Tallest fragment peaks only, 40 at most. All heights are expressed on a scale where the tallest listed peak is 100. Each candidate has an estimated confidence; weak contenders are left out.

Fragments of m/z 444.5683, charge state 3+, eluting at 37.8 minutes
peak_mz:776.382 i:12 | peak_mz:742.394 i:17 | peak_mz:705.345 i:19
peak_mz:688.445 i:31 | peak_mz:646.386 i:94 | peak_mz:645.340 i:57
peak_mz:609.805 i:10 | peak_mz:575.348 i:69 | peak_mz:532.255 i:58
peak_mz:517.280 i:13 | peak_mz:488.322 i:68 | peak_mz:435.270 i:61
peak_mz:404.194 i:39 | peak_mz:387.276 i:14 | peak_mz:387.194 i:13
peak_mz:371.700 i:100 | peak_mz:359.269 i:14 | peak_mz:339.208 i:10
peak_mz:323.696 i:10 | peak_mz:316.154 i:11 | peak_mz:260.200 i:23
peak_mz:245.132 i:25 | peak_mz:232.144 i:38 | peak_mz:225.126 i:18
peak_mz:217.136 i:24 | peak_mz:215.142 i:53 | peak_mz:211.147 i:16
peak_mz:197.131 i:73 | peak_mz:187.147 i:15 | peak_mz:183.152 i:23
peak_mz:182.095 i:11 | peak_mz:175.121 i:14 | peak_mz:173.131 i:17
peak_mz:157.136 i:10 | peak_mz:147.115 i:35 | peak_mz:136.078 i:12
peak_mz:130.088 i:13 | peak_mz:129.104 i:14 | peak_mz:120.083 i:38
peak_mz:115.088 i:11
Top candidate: LSGYSGHLDLNR
Est. probability: 0.90
Runners-up: n/a
Mods: none
Chemical formula: C57H90N18O19
Precursor mass error: +15.1 ppm
Explained intensity: 6%
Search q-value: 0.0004
Source protein: GH25 family lysozyme (RAK27_16715, A0AAW9JUR5)
Organism: Carnobacterium maltaromaticum
Neutral mass: 1330.683 Da
Order not shown by the fragments: S2-L8, D9-N11
Fragment assignments:
ion	m/z
y1	175.121
y4	517.280
y11(2+)	609.805
a2	173.131
imm Y	136.078

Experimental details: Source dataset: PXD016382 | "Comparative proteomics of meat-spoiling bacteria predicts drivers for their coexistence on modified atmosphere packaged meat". Sample conditions: material: bacterial cells; medium: meat simulation medium; time: exponential growth phase. The proteins underwent trypsin digestion. The instrument was Q Exactive HF-X, and the fragmentation method was HCD.